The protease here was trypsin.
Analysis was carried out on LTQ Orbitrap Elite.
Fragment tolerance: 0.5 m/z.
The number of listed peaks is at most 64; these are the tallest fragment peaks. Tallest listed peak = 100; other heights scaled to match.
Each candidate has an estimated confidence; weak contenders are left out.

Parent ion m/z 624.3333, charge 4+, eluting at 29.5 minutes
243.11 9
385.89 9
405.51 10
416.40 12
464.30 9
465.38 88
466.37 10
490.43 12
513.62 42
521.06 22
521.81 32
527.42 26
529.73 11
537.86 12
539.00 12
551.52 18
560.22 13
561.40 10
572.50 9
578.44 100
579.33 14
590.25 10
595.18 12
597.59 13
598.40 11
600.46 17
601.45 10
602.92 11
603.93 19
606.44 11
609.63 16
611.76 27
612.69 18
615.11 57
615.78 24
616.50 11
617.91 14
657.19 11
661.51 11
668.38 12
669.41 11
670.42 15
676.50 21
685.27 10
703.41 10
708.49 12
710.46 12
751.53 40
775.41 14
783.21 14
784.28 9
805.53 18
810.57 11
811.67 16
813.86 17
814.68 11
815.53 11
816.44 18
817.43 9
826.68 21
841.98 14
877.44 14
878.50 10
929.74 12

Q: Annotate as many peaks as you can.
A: 465.38 y8 2+ | 578.44 y10 2+ +PE | 676.50 y12 2+ +PV | 775.41 y14 2+ +PT | 751.53 y20 3+ | 243.11 b2 +LE | 590.25 b5 +EAM[Oxidation] | 703.41 b6 +L | 521.81 b9 2+ +NKP | 572.50 b10 2+ +T | 670.42 b12 2+ +PV

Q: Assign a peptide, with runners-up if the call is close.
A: LEEAM[Oxidation]LNKPTPVPEPPNPHLVR (high, 99%)

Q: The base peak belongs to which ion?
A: Peak m/z 578.44 -> y10 2+: the last 10 residues (PEPPNPHLVR), charge 2+.

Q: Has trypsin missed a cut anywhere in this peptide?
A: No, none.

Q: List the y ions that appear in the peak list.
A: y8, y10, y12, y14 and y20.

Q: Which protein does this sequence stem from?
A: Uncharacterized protein (Tb11.02.3180, Q385L8), residues 318 to 339.